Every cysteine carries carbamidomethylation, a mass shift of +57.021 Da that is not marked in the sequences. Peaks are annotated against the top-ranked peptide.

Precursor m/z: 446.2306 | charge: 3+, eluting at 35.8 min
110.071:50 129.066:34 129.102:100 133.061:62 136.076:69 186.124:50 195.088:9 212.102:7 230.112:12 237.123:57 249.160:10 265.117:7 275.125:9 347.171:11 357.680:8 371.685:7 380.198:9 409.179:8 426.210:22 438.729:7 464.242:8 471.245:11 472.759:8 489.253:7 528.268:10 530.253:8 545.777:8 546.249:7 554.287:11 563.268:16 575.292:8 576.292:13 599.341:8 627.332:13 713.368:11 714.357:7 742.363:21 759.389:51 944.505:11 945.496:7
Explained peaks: y1 +N at 133.061, y4 +HGV at 426.210, y5 +H at 563.268, y7 +PV at 759.389, y7²⁺ at 380.198, y9 +GK at 944.505, y9²⁺ at 472.759, y10²⁺ +Y at 554.287, b2 +GA at 129.066, b3 +T at 230.112, y4-NH3 at 409.179, y7-NH3 at 742.363, y7-NH3²⁺ at 371.685, y9-NH3²⁺ at 464.242, y10-NH3²⁺ at 545.777, b3-H2O at 212.102, int GK at 186.124, int HG at 195.088, int TY-CO at 237.123, int TY at 265.117, int HH at 275.125, int PVHH at 471.245, int PVHHG at 528.268, int PVHHGV at 627.332, immonium H at 110.071, immonium Y at 136.076
First choice: GATYGKPVHHGVN
Confidence: 99%
Competing matches: none
Mods: none
Precursor mass error: +1.2 ppm
Matched intensity: 73%
Bond coverage: 7 of 12
From protein: Large ribosomal subunit protein eL15 (Rpl15, Q9CZM2)
Residues: 78-90
Protein's organism: Mus musculus
Precursor neutral mass: 1335.670 Da
Order taken from the database: G1-A2, G5-K6, P7-V8, H10-V12

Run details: Organism(s): Mus musculus. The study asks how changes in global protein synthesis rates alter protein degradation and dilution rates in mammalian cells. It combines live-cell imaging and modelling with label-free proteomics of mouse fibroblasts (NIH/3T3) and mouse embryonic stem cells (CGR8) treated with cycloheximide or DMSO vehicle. The proteins underwent trypsin digestion. Fragmentation was carried out by HCD, with Orbitrap Exploris 480 as the instrument.